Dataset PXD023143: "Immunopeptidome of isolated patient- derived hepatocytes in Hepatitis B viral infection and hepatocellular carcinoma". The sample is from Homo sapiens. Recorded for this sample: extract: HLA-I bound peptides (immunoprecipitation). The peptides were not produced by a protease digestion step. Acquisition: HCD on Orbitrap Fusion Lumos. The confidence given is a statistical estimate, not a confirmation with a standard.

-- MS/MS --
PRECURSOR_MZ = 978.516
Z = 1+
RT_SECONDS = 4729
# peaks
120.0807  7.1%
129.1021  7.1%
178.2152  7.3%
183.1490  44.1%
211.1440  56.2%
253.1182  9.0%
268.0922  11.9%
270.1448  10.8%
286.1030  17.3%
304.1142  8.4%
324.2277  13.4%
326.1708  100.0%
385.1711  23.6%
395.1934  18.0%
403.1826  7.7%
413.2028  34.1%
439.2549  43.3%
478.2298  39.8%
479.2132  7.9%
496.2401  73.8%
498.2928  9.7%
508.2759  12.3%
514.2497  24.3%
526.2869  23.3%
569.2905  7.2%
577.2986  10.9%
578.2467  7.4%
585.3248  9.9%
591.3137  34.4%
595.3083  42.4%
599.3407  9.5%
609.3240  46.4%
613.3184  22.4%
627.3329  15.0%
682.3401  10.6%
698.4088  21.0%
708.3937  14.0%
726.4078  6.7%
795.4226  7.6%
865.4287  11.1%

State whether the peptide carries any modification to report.
No, none to report.

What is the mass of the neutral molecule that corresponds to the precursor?
977.509 Da. Working: subtract the proton mass 1.00728 from the m/z, then multiply by 1.

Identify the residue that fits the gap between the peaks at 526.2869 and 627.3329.
Difference 101.0460, in line with threonine (T) (residue mass 101.0477).

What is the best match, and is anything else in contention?
IPIDSTVSF
Certainty: near certain

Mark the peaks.
253.1182 is y(2), 865.4287 is y(8), 211.1440 is b(2), 324.2277 is b(3), 439.2549 is b(4), 526.2869 is b(5), 627.3329 is b(6), 726.4078 is b(7), 508.2759 is b(5)-H2O, 609.3240 is b(6)-H2O, 708.3937 is b(7)-H2O, 795.4226 is b(8)-H2O, 183.1490 is a(2), 498.2928 is a(5), 599.3407 is a(6), 698.4088 is a(7), 286.1030 is internal DST-H2O, 304.1142 is internal DST, 326.1708 is internal PID, 403.1826 is internal DSTV, 413.2028 is internal PIDS, 514.2497 is internal PIDST, 613.3184 is internal PIDSTV, 120.0807 is imm F

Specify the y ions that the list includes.
y2 and y8.

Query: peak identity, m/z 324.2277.
That's b(3) at m/z 324.2277, in other words the first 3 residues (IPI), charge 1+.